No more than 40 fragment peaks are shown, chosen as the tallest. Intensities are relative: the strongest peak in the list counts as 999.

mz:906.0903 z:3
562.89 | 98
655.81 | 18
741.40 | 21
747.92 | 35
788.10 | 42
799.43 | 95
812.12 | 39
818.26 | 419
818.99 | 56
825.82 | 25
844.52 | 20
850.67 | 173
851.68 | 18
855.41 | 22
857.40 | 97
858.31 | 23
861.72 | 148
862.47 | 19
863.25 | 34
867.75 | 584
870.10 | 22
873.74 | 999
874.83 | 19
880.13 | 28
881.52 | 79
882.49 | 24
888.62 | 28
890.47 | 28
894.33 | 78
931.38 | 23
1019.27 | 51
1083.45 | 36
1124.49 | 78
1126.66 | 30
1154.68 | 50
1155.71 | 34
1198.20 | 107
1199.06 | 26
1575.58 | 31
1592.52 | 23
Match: S[Phospho]PGSGSQSSGWHEVEPGLPSPSTLKK
Reliability: 85%
Runners-up: other (15%)
Modified residues: phosphorylation on S1; Calculated mass: 2715.2541 Da; Precursor mass error: -1.9 ppm; Matched intensity: 63%; Bond coverage: 8 of 25; Protein: Nuclear factor 1 A-type (Nfia, Q02780); Location: 323-348; Neutral mass: 2715.249 Da
Annotation: 857.40: y8, 1124.49: y11, 562.89: y11^2, 741.40: y14^2, 931.38: y17^2, 1154.68: y22^2, 1198.20: y23^2, 799.43: y23^3, 818.26: y24^3, 850.67: y25^3, 855.41: b9, 1592.52: b15, 1575.58: b15-NH3, 747.92: b15-H3PO4^2, 881.52: b18-H3PO4^2, 873.74: prec-H3PO4^3, 858.31: y8 13C

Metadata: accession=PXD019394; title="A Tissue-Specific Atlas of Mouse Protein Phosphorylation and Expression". The sample was sourced from Mus musculus. Sample conditions: run type: fraction series; material: testis; extract: phosphopeptides, SCX-IMAC enrichment; fraction: 11. Enzymatic digestion was performed using trypsin. Instrument and fragmentation method: LTQ Orbitrap, CID. The fragment scans are low resolution (about ±0.5 m/z).